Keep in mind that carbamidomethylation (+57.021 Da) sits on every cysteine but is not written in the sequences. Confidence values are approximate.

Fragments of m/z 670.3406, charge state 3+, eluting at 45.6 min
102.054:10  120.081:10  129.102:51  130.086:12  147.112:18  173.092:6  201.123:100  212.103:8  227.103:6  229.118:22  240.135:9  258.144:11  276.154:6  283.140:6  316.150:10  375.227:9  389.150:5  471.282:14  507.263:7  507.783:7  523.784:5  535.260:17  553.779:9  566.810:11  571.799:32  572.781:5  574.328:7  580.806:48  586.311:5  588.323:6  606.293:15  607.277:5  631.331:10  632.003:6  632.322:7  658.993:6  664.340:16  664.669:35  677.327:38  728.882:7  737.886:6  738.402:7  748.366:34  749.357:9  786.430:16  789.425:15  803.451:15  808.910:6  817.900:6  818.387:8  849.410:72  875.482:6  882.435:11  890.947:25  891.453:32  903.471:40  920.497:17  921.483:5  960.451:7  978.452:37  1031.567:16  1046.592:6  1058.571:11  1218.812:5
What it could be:
  DLSIRGFNKETAAACVEK: near certain
Modified residues: only the fixed ones
Chemical formula: C85H141N25O29S
Calculated monoisotopic mass: 2008.0048 Da
Mass error: -2.4 ppm
Share of listed intensity explained: 78%
Backbone bonds with an ion: 14 of 17
Source protein: Translin (TSN, Q15631)
Observed mass: 2008.000 Da
Order not shown by the fragments: I4-F7
Peak labels:
- 201.123: a2
- 849.410: y8
- 129.102: y1-H2O
- 580.806: b10 2+
- 903.471: b8
- 677.327: y6
- 978.452: y9
- 664.669: prec-NH3 3+
- 748.366: y7
- 571.799: b10-H2O 2+
- 891.453: y16 2+ isotope
- 890.947: y16 2+
- 229.118: b2
- 147.112: y1
- 535.260: y4
- 1031.567: b9
- 664.340: prec-H2O 3+
- 789.425: b7
- 606.293: y5
- 130.086: y1-NH3
- 882.435: y16-NH3 2+
- 258.144: y2-H2O
- 120.081: imm(F)
- 631.331: b11 2+
- 316.150: b3
- 102.054: imm(E)
- 553.779: y10 2+
- 375.227: y3
- 960.451: y9-H2O
- 728.882: b14-H2O 2+
- 817.900: b15 2+
- 173.092: internal TA
- 632.003: y17 3+
- 737.886: b14 2+
- 276.154: y2
- 389.150: internal CVE

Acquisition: The analysed material came from Homo sapiens. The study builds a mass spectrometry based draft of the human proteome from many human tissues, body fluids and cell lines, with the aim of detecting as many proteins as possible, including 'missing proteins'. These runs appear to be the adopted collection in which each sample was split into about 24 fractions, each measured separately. Which fragmentation method? HCD.